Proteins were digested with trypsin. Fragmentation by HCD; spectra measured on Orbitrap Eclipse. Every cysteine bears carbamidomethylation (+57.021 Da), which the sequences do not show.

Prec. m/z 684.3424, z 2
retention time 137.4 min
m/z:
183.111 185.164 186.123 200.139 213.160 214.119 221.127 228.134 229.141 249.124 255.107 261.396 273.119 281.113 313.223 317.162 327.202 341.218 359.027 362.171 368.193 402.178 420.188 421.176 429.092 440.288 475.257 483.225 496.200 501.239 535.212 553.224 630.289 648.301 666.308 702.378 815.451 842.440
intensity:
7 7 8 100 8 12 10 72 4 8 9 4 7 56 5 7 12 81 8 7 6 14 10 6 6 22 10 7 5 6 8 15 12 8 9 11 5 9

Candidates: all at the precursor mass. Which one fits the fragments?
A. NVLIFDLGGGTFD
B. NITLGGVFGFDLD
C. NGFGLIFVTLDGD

NVLIFDLGGGTFD, labeled A.

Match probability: 99%
Peak assignments: 228.134 (int(LGG)), 281.113 (y2), 440.288 (b4), 553.224 (y6), 214.119 (b2), 327.202 (b3), 702.378 (b6), 666.308 (y7), 535.212 (y6-H2O), 648.301 (y7-H2O), 186.123 (a2), 273.119 (int(GGGT)), 421.176 (y4-H2O), 496.200 (y5), 815.451 (b7)